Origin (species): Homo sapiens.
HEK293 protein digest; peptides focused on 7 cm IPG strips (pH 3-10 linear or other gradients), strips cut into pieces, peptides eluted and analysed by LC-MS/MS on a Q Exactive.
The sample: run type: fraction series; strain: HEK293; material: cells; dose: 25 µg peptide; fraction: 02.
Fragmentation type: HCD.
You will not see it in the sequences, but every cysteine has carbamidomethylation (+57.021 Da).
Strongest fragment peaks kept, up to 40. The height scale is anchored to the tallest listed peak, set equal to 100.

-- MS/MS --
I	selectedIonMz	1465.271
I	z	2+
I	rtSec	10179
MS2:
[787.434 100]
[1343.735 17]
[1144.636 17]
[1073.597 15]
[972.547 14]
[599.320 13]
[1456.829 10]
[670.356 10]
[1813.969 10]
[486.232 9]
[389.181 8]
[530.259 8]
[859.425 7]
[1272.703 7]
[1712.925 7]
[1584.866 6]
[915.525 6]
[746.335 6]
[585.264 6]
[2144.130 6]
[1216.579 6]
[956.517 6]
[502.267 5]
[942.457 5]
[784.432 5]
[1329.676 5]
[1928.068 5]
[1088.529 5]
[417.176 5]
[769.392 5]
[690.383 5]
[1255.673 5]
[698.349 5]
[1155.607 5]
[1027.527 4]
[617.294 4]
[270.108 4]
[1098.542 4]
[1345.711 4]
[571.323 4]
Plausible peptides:
* ASVPDGFLSELTQQLAQATGKPPQYIAV	90%
Calculated monoisotopic mass: 2928.5233 Da | Matched intensity: 79% | From protein: Macrophage migration inhibitory factor (MIF, P14174) | Location: 13-40 | Species: Homo sapiens | Neutral mass: 2928.527 Da | Order not fixed by the main ion series: A1-L11, P23-V28
Marked peaks:
787.434	y7
1343.735	y13
1144.636	y11
1073.597	y10
972.547	y9
599.320	internal-PPQYI
1456.829	y14
670.356	internal-PPQYIA
1813.969	y17
486.232	internal-PPQY
389.181	internal-PQY
530.259	internal-PDGFL
1272.703	y12
1712.925	y16
1584.866	y15
915.525	y8
502.267	internal-PQYI
784.432	y15-17^2+
417.176	internal-PDGF
769.392	b8-18
690.383	y6
1255.673	y12-17
617.294	internal-PDGFLS
270.108	internal-PDG
1098.542	b11-18